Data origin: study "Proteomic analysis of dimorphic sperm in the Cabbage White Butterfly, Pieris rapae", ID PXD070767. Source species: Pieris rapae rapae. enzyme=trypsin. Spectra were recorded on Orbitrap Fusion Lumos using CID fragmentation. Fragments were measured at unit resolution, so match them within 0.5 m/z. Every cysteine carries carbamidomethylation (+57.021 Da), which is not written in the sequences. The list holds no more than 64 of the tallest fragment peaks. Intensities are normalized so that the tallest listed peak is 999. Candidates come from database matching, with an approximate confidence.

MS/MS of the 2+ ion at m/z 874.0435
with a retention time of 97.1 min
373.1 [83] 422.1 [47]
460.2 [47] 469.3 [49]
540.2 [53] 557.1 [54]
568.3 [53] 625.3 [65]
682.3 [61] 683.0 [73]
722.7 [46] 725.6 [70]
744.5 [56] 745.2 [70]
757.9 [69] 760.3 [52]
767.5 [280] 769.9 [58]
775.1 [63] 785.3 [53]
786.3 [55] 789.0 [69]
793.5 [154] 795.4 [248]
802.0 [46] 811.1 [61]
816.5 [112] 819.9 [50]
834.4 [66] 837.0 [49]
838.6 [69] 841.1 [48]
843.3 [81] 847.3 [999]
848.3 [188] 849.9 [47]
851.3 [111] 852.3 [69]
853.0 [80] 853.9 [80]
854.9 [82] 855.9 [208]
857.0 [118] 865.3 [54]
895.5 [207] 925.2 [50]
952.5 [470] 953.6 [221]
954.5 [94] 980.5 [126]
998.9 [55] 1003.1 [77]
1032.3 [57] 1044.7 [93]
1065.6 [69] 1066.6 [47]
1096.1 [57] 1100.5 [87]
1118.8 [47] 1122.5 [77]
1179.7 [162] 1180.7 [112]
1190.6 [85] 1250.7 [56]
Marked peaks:
| m/z | ion |
|---|---|
| 373.1 | y3 |
| 568.3 | b7 |
| 625.3 | b8 |
| 682.3 | b9 |
| 767.5 | y7 |
| 795.4 | b10 |
| 834.4 | b11-H2O |
| 895.5 | y8 |
| 952.5 | y9 |
| 953.6 | y9 iso1 |
| 980.5 | b12 |
| 1065.6 | y10 |
| 1066.6 | y10 iso1 |
| 1179.7 | y12 |
| 1180.7 | y12 iso1 |
| 1190.6 | b14 |
| 1250.7 | y13 |
Candidate peptides:
1) VVVAGAAGGIGQPLALLLK, confident
Elemental formula: C81H143N21O21
Monoisotopic mass: 1746.0767 Da
Precursor mass error: -2.5 ppm
Share of listed intensity explained: 35%
Precursor neutral mass: 1746.072 Da